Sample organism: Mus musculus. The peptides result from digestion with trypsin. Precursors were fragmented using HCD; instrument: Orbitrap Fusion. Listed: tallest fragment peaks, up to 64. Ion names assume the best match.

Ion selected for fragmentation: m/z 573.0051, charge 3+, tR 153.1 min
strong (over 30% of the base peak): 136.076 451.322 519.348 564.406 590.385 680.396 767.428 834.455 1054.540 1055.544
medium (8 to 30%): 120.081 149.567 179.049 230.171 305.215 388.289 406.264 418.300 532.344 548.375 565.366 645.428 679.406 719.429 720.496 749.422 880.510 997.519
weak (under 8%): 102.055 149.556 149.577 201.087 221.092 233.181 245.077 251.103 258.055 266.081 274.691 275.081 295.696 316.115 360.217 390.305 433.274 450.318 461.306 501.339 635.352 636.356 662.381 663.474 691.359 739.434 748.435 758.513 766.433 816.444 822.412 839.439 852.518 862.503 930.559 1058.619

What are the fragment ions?
  451.32 y1+ +K[+304.2071]
  564.41 y2+ +L
  663.47 y3+ +V
  720.50 y4+ +G
  406.26 b1+ +[+304.2071]-T
  519.35 b2+ +I
  590.39 b3+ +A
  719.43 b4+ +Q[+0.9840]
  834.46 b5+ +D
  997.52 b6+ +Y
  1054.54 b7+ +G
  501.34 b2-H2O+
  816.44 b5-H2O+
  201.09 int AQ[+0.9840]
  221.09 int YG
  245.08 int Q[+0.9840]D
  316.12 int AQ[+0.9840]D
  136.08 immonium Y
  305.22 tag ion
  1055.54 b7+ isotope

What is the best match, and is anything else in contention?
[+304.2071]-TIAQ[+0.9840]DYGVLK[+304.2071]
How sure: 0.99
Other candidates: none in contention

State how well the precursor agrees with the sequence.
We calculate m/z 573.0058, so the error is -1.2 ppm.